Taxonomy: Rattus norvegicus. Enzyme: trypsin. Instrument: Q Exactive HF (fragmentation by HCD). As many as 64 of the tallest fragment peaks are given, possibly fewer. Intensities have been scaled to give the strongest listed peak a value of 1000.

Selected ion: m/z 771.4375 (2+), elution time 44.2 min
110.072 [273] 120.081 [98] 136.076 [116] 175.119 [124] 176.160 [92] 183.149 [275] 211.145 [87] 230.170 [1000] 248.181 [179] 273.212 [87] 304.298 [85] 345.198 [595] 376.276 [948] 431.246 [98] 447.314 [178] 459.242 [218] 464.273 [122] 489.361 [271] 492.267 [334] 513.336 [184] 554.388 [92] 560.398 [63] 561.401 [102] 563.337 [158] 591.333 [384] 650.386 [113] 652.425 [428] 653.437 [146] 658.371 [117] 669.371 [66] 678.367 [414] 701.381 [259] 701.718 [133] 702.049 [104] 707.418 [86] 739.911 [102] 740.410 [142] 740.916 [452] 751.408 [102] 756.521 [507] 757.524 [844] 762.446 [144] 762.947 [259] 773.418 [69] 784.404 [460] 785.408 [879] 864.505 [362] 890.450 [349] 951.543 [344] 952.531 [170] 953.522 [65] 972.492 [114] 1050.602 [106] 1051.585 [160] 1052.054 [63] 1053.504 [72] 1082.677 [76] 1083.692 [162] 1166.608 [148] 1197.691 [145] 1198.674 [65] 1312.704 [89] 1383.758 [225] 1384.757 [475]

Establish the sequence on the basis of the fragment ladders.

Precursor m/z 771.4375 at 2+ works out to 1540.860 Da neutral mass.

y series, C-terminal residue first, counted from water plus a proton (19.018):
y1 376.276: +357.258 = K(+229.16)
y2 489.361: +113.085 = L/I
y3 652.425: +163.064 = Y
y5 864.505: +212.080 = a gap that could be D + P
y6 951.543: +87.038 = S
y7 1050.602: +99.059 = V
From the final y ion to the whole peptide (MH+): 491.27 = a gap that could be D + F, after taking off the terminal +229.16

b ions read from the N-terminal end; the starting point is a proton (1.007):
b1 345.198: +344.191 = D with the terminal +229.16
b2 492.267: +147.069 = F
b3 591.333: +99.066 = V
b4 678.367: +87.034 = S
b6 890.450: +212.083 = a gap that could be D + P
b7 1053.504: +163.054 = Y
b8 1166.608: +113.104 = L/I
Taking water and the last b ion from MH+ leaves 357.25 = K(+229.16)

Together the steps give (tmt)-DFVS<gap 212.083>YLK(tmt), with each open stretch written as its mass. Each L may be isoleucine.

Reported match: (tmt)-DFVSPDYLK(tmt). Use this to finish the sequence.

PD weighs 212.080, for the gap of 212.083.
Calculated mass 1540.854 Da; observed 1540.860 Da.

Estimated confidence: 99%
Annotation: immonium F at 120.081 | immonium Y at 136.076 | whole tag at 230.170 | b1 at 345.198 | y1 at 376.276 | a2 at 464.273 | y2 at 489.361 | b2 at 492.267 | a3 at 563.337 | b3 at 591.333 | y3 at 652.425 | b4 at 678.367 | y5 at 864.505 | b6 at 890.450 | y6 at 951.543 | y7 at 1050.602 | b7 at 1053.504 | b8 at 1166.608 | y8 at 1197.691